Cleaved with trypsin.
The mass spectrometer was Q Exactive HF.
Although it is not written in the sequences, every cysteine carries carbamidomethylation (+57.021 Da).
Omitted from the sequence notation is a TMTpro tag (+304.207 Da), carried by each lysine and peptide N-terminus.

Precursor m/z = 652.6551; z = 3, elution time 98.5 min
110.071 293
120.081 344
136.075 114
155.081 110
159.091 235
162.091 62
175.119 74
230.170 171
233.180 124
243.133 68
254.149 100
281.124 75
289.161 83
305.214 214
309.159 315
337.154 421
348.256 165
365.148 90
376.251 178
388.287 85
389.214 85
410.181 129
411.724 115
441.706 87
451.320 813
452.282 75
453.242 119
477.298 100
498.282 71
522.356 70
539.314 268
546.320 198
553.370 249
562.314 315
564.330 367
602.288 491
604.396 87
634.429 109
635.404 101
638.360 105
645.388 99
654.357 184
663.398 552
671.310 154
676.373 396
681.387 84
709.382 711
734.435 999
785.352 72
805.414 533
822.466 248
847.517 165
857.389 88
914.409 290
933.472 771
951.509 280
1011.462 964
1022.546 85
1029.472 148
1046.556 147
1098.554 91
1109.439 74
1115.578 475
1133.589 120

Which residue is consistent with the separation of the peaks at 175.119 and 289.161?
The residue mass of asparagine (N) is 114.043, which matches the gap of 114.042.

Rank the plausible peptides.
ATSVALPGWS(ph)PSENR, 99%

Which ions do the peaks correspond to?
159.091 imm W, 175.119 y1, 289.161 y2, 305.214 whole tag, 348.256 a1, 376.251 b1, 477.298 b2, 546.320 b3-H2O, 564.330 b3, 602.288 y5, 635.404 a4, 645.388 b4-H2O, 663.398 b4, 671.310 y6-H3PO4, 734.435 b5, 847.517 b6, 857.389 y7-H3PO4, 914.409 y8-H3PO4, 1011.462 y9-H3PO4, 1109.439 y9

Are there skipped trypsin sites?
No missed sites.

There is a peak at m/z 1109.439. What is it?
The peak at m/z 1109.439 is the ion y9, which here means the last 9 residues (PGWSPSENR), charge 1+.

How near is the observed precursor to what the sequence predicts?
Referenced to the computed m/z of 652.6564, the error is -2.0 ppm.